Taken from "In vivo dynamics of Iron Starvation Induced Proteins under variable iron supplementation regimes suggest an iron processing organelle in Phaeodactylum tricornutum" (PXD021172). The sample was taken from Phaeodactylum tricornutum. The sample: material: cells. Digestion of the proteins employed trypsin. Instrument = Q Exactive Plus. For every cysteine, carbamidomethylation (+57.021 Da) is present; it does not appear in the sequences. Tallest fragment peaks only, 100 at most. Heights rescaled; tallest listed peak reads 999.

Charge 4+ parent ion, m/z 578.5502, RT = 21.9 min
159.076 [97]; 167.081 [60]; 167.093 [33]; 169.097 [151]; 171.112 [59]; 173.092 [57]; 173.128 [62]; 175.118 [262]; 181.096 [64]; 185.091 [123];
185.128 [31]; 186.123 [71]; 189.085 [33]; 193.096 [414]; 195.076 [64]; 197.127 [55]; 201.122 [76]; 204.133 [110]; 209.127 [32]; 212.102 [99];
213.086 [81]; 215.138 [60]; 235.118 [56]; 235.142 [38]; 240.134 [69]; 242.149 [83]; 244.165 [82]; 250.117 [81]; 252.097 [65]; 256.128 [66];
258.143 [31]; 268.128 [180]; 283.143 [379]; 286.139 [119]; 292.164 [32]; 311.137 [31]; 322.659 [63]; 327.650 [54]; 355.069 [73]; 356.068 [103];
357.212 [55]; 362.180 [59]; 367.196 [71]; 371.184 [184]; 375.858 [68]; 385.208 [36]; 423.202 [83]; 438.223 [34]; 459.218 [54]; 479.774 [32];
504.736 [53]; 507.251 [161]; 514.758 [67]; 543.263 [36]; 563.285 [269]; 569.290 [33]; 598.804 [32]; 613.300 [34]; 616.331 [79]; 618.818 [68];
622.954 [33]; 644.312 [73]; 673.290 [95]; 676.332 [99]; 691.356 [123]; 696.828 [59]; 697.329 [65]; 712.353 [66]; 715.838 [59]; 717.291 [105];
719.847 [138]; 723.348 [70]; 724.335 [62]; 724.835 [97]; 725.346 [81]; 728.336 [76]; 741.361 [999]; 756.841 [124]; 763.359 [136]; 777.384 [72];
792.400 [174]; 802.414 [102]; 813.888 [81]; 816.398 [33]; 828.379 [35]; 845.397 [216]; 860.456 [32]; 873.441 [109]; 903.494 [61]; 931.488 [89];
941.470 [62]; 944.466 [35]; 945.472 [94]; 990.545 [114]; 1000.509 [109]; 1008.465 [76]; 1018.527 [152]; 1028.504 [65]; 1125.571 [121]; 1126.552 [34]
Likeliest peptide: IQYRPTTASPAPSTVPHGSTSR - firm
Elemental formula: C99H159N31O33
Precursor mass error: +0.0 ppm
Intensity explained: 37%
Bond coverage: 12 of 21
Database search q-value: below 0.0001
Protein match: Uncharacterized protein (PHATRDRAFT_39357, B7G8F1)
Position in protein: 531-552
Measured neutral mass: 2310.172 Da
Assigned peaks:
y7 741.361
y11(2+) 563.285
y1 175.118
y7(2+) 371.184
int(PST-H2O) 268.128
y5 507.251
b9 1018.527
y11 1125.571
int(PST) 286.139
b9-H2O 1000.509
y19-NH3(2+) 945.472
b8 931.488
b2 242.149
y6 644.312
y7-H2O 723.348
y11(3+) 375.858
y10(2+) 514.758
int(ASP) 256.128
y10 1028.504
y6(2+) 322.659
y7-NH3 724.335
y9 941.470
y7-H2O(2+) 362.180
int(PSTV) 385.208
b7 860.456
y12(2+) 598.804